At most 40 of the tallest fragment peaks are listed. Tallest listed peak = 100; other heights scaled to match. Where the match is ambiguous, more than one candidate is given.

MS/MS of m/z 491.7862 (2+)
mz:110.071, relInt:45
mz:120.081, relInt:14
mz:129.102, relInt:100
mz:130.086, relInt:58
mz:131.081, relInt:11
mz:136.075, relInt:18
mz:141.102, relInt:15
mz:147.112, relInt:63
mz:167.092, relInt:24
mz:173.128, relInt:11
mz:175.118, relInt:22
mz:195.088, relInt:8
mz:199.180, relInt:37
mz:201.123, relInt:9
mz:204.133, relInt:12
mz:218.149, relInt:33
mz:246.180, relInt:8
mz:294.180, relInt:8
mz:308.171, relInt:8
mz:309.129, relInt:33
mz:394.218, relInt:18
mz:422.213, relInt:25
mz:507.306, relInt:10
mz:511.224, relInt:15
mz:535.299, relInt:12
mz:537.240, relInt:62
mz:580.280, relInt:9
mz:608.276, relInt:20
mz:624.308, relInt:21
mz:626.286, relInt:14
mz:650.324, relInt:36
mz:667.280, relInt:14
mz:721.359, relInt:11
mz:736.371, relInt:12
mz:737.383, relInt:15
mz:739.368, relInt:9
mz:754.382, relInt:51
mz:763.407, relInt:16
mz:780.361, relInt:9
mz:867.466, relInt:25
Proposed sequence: TGTH[+57.0215]GLLVK [about even, 55%] / [+57.0215]-TGTHGLLVK [less likely, 15%] / anything else [less likely, 30%]
These differ only in where the modification sits.
Precursor neutral mass: 981.558 Da
Identified fragments, assuming the first: immonium H at 110.071; y1-H2O at 129.102; y1-NH3 at 130.086; a2 at 131.081; y1 at 147.112; y2 at 246.180; b5 at 511.224; b6 at 624.308

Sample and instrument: Organisms in this study: Mycobacterium tuberculosis and Homo sapiens. Sample details: extract: FASP tryptic digest. Peptides were produced with trypsin as the protease. Peptides were fragmented with HCD and the spectra were recorded on Q Exactive.